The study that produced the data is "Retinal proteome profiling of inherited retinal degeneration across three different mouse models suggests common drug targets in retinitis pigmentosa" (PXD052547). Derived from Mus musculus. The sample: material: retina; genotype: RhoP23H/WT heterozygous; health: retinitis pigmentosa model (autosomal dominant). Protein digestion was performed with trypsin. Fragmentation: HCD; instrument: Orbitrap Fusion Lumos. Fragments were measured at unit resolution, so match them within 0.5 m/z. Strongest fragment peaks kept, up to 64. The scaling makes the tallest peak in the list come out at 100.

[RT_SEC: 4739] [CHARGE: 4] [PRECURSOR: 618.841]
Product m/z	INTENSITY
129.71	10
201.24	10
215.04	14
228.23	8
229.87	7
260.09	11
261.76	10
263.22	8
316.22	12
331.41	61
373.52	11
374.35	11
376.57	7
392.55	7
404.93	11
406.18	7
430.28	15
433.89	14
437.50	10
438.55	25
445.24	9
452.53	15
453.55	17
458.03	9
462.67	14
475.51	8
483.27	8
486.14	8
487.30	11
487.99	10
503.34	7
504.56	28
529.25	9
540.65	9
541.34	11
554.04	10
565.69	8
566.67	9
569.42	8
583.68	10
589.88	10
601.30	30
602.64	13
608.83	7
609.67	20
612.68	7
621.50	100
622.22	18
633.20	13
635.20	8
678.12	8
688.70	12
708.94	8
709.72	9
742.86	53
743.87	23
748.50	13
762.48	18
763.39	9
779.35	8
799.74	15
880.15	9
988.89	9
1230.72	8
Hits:
1) KPLHYAADC[Carbamidomethyl]GQLEILEFLLLK isolated at M+1, probability 60%
2) KPLHYAADC[Carbamidomethyl]GQ[Deamidated]LEILEFLLLK, probability 25%
Either deamidation, or the instrument picked a heavier isotope.
Protein match: Myotrophin (Mtpn, P62774) | Organism: Mus musculus | Observed mass: 2471.335 Da (M+1 peak)
Interpreted peaks (first sequence): y2 260.09 | y4 486.14 | b11²⁺ 621.50 | b5-NH3 622.22 | y5 633.20 | b12²⁺ 678.12 | y6 762.48 | y13-H2O²⁺ 779.35 | y10 1230.72